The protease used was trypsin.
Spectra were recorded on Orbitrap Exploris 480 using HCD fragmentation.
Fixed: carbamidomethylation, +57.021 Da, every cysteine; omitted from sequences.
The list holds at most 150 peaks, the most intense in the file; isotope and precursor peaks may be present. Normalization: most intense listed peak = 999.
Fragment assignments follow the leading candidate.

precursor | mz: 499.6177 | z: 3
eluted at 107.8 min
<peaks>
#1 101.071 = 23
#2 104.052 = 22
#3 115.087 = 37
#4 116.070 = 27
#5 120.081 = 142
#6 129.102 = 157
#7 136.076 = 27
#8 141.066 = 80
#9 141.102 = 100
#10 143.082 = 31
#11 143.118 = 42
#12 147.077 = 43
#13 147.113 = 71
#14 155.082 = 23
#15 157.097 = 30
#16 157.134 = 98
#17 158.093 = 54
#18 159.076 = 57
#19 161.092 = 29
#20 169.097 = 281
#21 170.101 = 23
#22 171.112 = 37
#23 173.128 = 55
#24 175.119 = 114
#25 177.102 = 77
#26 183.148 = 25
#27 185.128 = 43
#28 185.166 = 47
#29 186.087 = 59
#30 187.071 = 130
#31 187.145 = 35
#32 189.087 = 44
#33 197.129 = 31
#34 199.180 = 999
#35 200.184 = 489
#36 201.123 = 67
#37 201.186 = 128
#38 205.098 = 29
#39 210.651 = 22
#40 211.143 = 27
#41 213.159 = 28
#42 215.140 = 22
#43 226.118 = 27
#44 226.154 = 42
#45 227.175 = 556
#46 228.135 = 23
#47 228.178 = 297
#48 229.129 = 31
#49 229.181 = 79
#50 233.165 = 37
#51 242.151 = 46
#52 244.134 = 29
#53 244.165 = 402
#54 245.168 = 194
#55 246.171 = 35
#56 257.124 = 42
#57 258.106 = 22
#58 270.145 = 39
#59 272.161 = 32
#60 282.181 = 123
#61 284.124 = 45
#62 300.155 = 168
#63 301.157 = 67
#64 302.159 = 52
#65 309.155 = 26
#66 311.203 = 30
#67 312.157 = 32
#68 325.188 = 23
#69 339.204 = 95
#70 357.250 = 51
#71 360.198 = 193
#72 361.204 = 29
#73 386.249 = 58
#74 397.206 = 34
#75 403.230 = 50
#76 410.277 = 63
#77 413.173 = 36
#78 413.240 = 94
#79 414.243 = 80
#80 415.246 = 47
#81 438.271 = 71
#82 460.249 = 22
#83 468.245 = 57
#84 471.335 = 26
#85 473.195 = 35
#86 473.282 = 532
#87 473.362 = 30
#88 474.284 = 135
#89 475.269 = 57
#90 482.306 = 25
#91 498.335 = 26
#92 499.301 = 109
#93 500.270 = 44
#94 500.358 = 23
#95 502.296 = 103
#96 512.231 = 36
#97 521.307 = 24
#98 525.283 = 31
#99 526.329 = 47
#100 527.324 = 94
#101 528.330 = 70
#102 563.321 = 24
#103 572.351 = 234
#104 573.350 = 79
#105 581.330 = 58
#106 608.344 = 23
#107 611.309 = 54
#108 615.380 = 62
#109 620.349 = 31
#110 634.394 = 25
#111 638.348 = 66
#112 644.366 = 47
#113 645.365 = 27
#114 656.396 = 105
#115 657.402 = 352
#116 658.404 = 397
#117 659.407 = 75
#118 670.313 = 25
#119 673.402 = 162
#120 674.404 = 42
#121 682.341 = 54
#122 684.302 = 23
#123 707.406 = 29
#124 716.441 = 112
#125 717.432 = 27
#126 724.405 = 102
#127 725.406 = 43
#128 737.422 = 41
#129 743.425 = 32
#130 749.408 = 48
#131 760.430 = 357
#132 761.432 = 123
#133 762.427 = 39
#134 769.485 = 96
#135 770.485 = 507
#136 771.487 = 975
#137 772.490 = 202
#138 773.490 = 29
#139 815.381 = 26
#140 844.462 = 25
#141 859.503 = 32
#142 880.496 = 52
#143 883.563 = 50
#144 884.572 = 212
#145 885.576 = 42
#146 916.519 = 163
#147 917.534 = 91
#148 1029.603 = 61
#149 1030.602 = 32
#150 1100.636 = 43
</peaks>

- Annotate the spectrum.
  y1	175.119
y3	360.198
y4	473.282
y5	572.351
y6	673.402
y7	760.430
y8	859.503
y9	916.519
y10	1029.603
y11	1100.636
b2	187.071
b3	300.155
b4	397.206
b5	468.245
b6	581.330
b7	638.348
b8	737.422
y1-17	158.093
y2-17	229.129
b6-18	563.321
a2	159.076
a3	272.161
AIG internal	242.151
LPA internal	282.181
PAIG internal	339.204
PAIGV internal	438.271
b3 13C	301.157
y3 13C	361.204
y4 13C	474.284
y5 13C	573.350
y6 13C	674.404
y7 13C	761.432
y10 13C	1030.602

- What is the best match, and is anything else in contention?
  1) ADLPAIGVSTVLNAR	0.99